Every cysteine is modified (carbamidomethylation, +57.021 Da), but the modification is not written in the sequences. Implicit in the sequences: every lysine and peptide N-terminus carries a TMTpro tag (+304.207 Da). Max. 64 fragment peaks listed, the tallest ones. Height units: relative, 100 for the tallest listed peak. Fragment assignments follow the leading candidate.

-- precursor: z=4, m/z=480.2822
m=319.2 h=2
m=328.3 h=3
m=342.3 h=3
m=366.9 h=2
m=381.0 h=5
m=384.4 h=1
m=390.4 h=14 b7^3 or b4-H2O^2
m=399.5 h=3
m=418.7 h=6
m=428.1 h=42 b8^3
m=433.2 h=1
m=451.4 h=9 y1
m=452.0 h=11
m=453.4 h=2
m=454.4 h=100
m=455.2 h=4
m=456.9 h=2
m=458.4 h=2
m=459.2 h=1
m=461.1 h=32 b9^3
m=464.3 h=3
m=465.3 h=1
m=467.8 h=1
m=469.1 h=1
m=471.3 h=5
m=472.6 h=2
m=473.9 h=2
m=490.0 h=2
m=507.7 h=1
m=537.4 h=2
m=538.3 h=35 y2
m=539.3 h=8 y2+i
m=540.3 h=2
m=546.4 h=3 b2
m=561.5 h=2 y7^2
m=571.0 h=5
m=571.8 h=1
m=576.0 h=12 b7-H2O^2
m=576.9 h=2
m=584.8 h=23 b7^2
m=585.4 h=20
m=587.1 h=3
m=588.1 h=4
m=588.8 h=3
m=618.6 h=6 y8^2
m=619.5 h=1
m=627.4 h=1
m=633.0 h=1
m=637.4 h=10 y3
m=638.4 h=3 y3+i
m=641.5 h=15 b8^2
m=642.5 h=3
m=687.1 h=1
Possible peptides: {"QIHNFSHLVSK": "99%"}
Modified residues: only the fixed ones; Precursor mass error: -4.4 ppm; Share of listed intensity explained: 50%; Bonds covered: 7 of 10; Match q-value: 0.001; Species: Homo sapiens; Precursor neutral mass: 1917.100 Da; Residues whose order the peaks leave open: Q1-I2, F5-H7

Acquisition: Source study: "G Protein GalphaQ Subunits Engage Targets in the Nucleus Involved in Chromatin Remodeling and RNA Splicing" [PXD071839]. Sampled organism(s): Homo sapiens. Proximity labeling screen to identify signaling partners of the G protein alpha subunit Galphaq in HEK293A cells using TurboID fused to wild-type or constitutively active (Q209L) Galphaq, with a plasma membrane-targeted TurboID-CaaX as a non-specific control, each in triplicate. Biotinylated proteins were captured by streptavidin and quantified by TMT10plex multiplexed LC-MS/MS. Recorded for this sample: strain: HEK293A; material: cells; extract: streptavidin pulldown of biotinylated proteins; multiplexed conditions: Galphaq(Q209L)-TurboID, Galphaq(wild type)-TurboID, TurboID-CaaX control. Proteins were subjected to digestion with trypsin. The measurements used Orbitrap Fusion as the mass spectrometer and CID for fragmentation. Low-resolution MS/MS; allow 0.5 m/z on fragment masses.